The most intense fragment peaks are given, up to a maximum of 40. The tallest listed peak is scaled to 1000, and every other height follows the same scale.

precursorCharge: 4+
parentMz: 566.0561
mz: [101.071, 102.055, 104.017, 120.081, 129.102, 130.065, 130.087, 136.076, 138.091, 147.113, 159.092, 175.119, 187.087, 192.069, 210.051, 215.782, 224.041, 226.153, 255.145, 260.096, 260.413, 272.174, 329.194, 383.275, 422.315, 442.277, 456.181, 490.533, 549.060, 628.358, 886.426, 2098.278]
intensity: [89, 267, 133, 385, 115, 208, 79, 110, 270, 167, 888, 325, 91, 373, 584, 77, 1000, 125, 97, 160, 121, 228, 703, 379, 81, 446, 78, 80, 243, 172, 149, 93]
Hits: {"RLLPKPDQDQLAEEWIGPR": 0.90}
Modified residues: none; Calculated mass: 2260.1964 Da; Error: -0.5 ppm; Explained intensity: 47%; Backbone bonds with an ion: 7 of 18; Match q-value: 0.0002; Source protein: Surfactin synthase subunit 3 (srfAC, Q08787); Residues the ladder does not order: R1-L3, P4-A12
Identified fragments:
175.119: y1
272.174: y2
329.194: y3
442.277: y4
628.358: y5
886.426: y7
383.275: b3
255.145: y2-NH3
226.153: internal PK
101.071: immonium Q
102.055: immonium E
159.092: immonium W

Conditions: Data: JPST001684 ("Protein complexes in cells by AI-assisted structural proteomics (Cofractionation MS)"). Source organism: Bacillus subtilis subsp. subtilis str. 168. Experimental condition: strain: 168. The proteins underwent trypsin digestion. The mass spectrometer used for acquisition was Q Exactive.